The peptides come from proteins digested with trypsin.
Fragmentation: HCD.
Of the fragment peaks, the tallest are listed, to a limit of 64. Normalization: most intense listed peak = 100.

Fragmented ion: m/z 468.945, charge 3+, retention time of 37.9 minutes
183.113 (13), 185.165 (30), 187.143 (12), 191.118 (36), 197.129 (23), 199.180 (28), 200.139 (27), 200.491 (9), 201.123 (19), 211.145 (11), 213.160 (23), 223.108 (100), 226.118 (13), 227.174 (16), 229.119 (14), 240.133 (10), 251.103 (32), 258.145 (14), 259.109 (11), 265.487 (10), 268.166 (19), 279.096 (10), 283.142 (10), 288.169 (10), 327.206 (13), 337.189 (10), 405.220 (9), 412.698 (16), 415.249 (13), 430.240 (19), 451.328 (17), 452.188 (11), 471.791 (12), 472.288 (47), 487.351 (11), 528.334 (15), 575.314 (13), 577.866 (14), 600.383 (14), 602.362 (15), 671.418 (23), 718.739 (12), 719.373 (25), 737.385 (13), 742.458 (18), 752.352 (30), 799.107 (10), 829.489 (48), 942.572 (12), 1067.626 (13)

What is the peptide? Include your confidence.
SYVLLSAAKPISR
Estimated confidence: very high

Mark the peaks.
472.29 = y4, 600.38 = y5, 671.42 = y6, 742.46 = y7, 829.49 = y8, 415.25 = y8^2, 942.57 = y9, 471.79 = y9^2, 528.33 = y10^2, 577.87 = y11^2, 251.10 = b2, 327.21 = y6-H2O^2, 223.11 = a2

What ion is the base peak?
Peak m/z 223.108 -> a2: the first 2 residues (SY), charge 1+, minus CO.

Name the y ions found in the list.
y4, y5, y6, y7, y8, y9, y10 and y11.